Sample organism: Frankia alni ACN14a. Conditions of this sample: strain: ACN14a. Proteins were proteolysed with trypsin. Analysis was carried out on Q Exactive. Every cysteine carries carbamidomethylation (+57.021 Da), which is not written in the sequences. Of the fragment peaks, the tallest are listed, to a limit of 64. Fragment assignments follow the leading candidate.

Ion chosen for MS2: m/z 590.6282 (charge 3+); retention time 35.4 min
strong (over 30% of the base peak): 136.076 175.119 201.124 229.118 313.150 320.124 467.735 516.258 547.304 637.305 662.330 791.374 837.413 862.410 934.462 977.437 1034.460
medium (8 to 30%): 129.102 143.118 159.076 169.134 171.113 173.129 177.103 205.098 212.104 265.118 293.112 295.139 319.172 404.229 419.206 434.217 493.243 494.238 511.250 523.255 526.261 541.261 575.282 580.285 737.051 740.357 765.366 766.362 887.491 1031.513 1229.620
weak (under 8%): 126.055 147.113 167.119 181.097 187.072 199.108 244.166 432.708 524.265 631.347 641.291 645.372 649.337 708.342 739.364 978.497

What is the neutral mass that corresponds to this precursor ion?
Mass (neutral) 1768.863 Da, computed as (m/z − 1.00728) × 3.

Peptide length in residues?
16 amino acid residues.

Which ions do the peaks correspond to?
837.413 -> y(7); 467.735 -> y(8)^2; 516.258 -> y(9)^2; 934.462 -> y(8); 201.124 -> a(2); 313.150 -> PNT internal; 229.118 -> b(2); 136.076 -> Y immonium; 1031.513 -> y(9); 511.250 -> PNTPT internal; 419.206 -> y(7)^2; 740.357 -> y(6); 295.139 -> PNT-H2O internal; 541.261 -> b(5); 526.261 -> y(4); 1229.620 -> y(11); 523.255 -> b(5)-H2O; 641.291 -> y(5); 739.364 -> b(7)

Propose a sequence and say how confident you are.
VEPNTPTPPPVDRYTS
Assignment confidence: 0.99
Probable second peptide in the scan: FSSCGGGGGSFGAGGGFGSR, 3+, precursor 589.25. Ions: 175.119 -> y(1); 319.172 -> y(3); 580.285 -> y(6); 637.305 -> y(7); 708.342 -> y(8); 765.366 -> y(9)